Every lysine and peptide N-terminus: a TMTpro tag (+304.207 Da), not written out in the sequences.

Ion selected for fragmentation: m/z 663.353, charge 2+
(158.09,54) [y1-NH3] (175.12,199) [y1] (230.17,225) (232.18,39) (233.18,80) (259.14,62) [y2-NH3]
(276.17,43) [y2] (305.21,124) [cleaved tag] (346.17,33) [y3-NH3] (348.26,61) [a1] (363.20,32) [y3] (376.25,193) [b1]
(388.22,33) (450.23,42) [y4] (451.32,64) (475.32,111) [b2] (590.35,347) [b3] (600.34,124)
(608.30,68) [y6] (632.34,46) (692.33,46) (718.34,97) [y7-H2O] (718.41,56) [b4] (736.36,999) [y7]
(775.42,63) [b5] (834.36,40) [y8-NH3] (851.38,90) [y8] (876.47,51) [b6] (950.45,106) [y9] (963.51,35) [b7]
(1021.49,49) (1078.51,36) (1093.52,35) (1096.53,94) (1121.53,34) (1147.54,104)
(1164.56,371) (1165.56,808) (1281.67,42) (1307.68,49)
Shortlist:
  AVDQGTSSTR | secure, 99%
Modified residues: only the fixed ones | Theoretical neutral mass: 1324.6907 Da | Bonds covered: 9 of 9 | Observed mass: 1324.691 Da | Order taken from the database: none

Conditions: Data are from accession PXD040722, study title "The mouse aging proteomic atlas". Organism of origin: Mus musculus. Recorded for this sample: strain: C57BL/6J; genotype: wild type; mixed in run: ages 6, 15, 24 and 30 months. The protease here was trypsin. Acquisition was done on Orbitrap Fusion Lumos.